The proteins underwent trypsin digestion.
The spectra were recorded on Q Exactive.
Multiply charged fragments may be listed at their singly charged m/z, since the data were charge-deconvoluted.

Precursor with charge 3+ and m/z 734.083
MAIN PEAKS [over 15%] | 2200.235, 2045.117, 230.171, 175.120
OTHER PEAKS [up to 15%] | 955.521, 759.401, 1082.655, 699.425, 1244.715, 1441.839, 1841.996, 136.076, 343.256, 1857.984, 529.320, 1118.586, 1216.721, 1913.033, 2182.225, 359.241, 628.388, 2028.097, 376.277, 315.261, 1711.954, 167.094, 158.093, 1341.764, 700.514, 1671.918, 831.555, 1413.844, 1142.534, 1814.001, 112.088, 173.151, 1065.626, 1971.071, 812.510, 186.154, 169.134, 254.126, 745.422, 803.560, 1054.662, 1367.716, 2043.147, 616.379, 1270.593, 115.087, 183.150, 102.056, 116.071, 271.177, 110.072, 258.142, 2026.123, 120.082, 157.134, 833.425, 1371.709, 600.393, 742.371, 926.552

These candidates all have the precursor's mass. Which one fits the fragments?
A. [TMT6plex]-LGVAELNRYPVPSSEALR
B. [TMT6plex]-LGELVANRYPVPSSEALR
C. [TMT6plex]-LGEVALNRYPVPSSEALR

It's C: [TMT6plex]-LGEVALNRYPVPSSEALR.

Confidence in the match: near certain, 99%
Fragment annotation: {"2200.24": "precursor", "230.17": "intact tag", "175.12": "y(1)", "955.52": "y(9)", "759.40": "y(7)", "1082.66": "b(8)", "699.43": "b(5)", "1441.84": "b(11)", "1842.00": "b(15)", "136.08": "immonium Y", "343.26": "b(1)", "1857.98": "y(17)", "529.32": "b(3)", "1118.59": "y(10)", "1913.03": "b(16)", "359.24": "y(3)", "628.39": "b(4)", "315.26": "a(1)", "158.09": "y(1)-NH3", "1671.92": "y(15)", "1413.84": "a(11)", "1814.00": "a(15)", "112.09": "immonium R-NH3", "1065.63": "b(8)-NH3", "812.51": "b(6)", "1054.66": "a(8)", "102.06": "immonium E", "271.18": "y(2)-NH3", "2026.12": "b(17)", "1371.71": "y(12)-NH3", "600.39": "a(4)", "742.37": "y(7)-NH3", "926.55": "b(7)"}